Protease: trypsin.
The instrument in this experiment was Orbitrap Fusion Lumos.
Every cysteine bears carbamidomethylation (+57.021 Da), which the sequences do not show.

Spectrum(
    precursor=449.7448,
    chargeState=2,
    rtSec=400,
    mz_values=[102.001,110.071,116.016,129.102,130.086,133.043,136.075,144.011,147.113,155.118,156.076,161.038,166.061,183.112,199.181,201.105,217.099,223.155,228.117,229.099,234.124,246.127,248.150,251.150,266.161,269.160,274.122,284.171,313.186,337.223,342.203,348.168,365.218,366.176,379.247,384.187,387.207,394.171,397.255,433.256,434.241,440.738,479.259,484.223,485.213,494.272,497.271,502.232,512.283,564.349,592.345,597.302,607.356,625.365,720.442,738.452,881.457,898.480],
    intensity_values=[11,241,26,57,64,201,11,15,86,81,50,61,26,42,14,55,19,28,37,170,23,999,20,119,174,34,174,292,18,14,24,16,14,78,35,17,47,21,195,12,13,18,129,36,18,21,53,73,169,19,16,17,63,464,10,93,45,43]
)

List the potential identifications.
CLLDIHK - almost certain

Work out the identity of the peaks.
* 110.071 = immonium H
* 129.102 = y1-H2O
* 130.086 = y1-NH3
* 133.043 = a1
* 147.113 = y1
* 223.155 = int. IH-CO
* 246.127 = a2
* 251.150 = int. IH
* 266.161 = y2-H2O
* 274.122 = b2
* 284.171 = y2
* 313.186 = y5^2
* 342.203 = int. LLD
* 366.176 = int. DIH
* 379.247 = y3-H2O
* 387.207 = b3
* 397.255 = y3
* 440.738 = p-H2O^2
* 479.259 = int. LDIH
* 484.223 = b4-H2O
* 494.272 = y4-H2O
* 502.232 = b4
* 512.283 = y4
* 597.302 = b5-H2O
* 607.356 = y5-H2O
* 625.365 = y5
* 720.442 = y6-H2O
* 738.452 = y6
* 898.480 = p